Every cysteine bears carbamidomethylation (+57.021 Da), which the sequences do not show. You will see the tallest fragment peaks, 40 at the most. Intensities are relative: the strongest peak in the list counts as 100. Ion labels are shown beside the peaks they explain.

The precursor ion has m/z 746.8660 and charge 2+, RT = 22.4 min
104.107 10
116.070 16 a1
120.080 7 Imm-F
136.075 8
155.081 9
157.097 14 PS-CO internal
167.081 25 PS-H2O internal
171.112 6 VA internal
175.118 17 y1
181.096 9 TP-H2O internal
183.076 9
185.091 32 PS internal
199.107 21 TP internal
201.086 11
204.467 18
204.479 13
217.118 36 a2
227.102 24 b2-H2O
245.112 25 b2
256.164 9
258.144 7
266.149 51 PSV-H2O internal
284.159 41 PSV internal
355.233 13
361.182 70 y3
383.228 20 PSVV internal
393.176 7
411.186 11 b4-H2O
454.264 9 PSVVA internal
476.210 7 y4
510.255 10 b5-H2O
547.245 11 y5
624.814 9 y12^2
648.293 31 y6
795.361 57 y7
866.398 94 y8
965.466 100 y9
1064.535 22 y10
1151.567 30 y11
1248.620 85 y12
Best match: [+42.0106]-TTPSVVAFTADGER
Estimated confidence: 75%

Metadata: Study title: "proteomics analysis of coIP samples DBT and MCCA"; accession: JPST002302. Organism of origin: Mus musculus. Sample conditions: treatment: anti-MCCA antibody pull-down. Peptides were produced with trypsin as the protease. The instrument in this experiment was Q Exactive; ions were fragmented by HCD.